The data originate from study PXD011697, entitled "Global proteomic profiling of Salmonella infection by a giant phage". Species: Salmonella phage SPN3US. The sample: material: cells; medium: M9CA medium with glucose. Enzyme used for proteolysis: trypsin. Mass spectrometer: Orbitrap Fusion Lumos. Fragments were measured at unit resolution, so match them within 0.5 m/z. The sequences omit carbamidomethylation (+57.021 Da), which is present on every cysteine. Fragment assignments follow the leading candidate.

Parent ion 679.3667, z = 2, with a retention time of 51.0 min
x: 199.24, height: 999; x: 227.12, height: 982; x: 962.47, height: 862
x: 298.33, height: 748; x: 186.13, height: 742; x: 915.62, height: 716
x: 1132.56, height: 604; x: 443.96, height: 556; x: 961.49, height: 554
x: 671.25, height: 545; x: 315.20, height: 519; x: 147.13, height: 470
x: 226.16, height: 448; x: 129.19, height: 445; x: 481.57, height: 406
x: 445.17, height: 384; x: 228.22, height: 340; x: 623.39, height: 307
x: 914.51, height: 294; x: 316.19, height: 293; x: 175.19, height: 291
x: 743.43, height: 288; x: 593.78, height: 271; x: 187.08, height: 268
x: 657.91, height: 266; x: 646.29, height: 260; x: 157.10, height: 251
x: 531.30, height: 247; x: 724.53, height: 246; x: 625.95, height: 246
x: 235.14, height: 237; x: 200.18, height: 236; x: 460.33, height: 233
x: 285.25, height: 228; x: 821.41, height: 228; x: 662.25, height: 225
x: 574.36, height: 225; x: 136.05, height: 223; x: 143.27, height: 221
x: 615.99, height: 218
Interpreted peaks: 175.19 y1 +R, 574.36 y4 +HVY, 961.49 y8, 481.57 y8++, 227.12 b2 +II, 298.33 b3 +A, 157.10 y1-H2O, 743.43 y6-NH3, 199.24 a2, 671.25 precursor-NH3++, 136.05 Y immonium
Leading candidate: IIAVSNDAHVYR
Confidence in the match: 90%
Chemical formula: C60H96N18O18; Calculated mass: 1356.7150 Da; Precursor error: +2.8 ppm; Explained intensity: 34%; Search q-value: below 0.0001; Observed mass: 1356.719 Da; Order not shown by the fragments: S5-A8, H9-Y11